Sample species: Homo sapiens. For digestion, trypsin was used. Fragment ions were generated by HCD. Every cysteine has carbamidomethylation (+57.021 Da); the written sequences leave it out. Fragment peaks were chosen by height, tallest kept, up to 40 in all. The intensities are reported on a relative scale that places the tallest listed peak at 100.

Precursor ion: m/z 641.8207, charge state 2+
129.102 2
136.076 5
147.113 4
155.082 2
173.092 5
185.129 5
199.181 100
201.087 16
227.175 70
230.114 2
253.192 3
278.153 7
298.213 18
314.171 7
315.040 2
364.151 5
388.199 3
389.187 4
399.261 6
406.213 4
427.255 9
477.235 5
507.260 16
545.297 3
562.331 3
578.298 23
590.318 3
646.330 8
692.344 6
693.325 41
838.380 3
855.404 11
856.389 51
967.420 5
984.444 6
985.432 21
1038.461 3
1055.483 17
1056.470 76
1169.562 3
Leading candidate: LLAEYN(deam)ATQMK
Confidence in the match: secure
Mods: deamidation on N6; Elemental formula: C56H91N13O19S; Theoretical neutral mass: 1281.6275 Da; Precursor error: -0.5 ppm; Matched intensity: 89%; Protein's organism: Homo sapiens; Neutral mass: 1281.627 Da; Residues the ladder does not order: none
Ions assigned:
129.102 2 y(1)-H2O
136.076 5 immonium Y
147.113 4 y(1)
155.082 2 int(AT-H2O)
173.092 5 int(AT)
185.129 5 int(LA)
199.181 100 a(2)
201.087 16 int(AE)
227.175 70 b(2)
230.114 2 int(TQ)
253.192 3 n/a
278.153 7 y(2)
298.213 18 b(3)
314.171 7 int(LAE)
315.040 2 n/a
364.151 5 int(AEY)
388.199 3 n/a
389.187 4 y(3)-NH3
399.261 6 a(4)
406.213 4 y(3)
427.255 9 b(4)
477.235 5 int(LAEY)
507.260 16 y(4)
545.297 3 n/a
562.331 3 n/a
578.298 23 y(5)
590.318 3 b(5)
646.330 8 n/a
692.344 6 n/a
693.325 41 y(6)
838.380 3 y(7)-H2O
855.404 11 n/a
856.389 51 y(7)
967.420 5 y(8)-H2O
984.444 6 n/a
985.432 21 y(8)
1038.461 3 y(9)-H2O
1055.483 17 n/a
1056.470 76 y(9)
1169.562 3 y(10)